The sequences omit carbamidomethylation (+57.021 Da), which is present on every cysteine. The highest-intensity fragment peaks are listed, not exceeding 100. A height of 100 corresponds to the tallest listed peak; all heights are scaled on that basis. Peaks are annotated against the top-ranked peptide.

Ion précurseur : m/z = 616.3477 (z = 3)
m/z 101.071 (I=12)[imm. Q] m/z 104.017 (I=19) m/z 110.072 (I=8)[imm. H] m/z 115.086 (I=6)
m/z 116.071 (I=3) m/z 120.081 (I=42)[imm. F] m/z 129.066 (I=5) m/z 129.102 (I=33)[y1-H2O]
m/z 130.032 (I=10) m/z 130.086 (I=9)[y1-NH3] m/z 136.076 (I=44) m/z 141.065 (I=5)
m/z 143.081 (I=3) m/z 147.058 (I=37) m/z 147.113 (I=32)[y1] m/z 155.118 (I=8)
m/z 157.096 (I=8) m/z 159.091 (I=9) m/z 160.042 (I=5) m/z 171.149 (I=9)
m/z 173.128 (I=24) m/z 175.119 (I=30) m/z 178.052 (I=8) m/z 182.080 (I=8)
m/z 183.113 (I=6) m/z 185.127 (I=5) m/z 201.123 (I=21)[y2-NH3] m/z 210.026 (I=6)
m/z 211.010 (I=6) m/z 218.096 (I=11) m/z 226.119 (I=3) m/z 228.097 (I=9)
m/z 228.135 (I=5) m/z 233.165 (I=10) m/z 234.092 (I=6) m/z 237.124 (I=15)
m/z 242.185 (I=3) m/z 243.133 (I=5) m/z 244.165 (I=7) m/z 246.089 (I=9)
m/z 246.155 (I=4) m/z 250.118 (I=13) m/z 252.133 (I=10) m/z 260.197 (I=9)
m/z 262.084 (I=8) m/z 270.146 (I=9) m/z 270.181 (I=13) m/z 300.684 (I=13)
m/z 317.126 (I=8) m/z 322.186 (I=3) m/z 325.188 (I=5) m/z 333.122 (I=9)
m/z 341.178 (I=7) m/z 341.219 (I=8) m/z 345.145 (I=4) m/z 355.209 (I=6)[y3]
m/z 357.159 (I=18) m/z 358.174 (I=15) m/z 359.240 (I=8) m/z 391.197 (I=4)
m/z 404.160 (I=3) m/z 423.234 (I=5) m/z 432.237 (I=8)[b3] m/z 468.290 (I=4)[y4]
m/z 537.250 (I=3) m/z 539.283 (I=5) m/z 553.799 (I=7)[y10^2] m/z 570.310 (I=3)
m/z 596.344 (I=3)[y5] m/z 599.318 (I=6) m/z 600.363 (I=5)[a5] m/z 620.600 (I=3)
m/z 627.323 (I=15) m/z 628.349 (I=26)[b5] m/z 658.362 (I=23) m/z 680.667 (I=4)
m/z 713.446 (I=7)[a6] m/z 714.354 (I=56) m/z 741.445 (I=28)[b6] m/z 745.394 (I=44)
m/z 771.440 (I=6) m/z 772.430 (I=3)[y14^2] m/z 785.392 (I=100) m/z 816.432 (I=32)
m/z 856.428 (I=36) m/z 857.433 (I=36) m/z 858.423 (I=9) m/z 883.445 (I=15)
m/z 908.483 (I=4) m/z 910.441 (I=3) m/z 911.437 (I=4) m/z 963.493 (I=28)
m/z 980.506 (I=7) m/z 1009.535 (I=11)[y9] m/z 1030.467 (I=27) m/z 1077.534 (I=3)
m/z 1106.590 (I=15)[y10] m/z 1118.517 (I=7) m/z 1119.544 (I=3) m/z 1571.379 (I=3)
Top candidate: FRQPVLPGDQLQLHAK (confidence 0.99)
Formula: C84H135N25O22
Calculated mass: 1846.0214 Da
Error: -0.0 ppm
Share of listed intensity explained: 22%
Measured neutral mass: 1846.021 Da

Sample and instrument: Proteolysis was carried out with trypsin. The mass spectrometer used for acquisition was Orbitrap Fusion. Peaks come from MaxQuant's processed lists, in which most multiply charged fragments are given as 1+.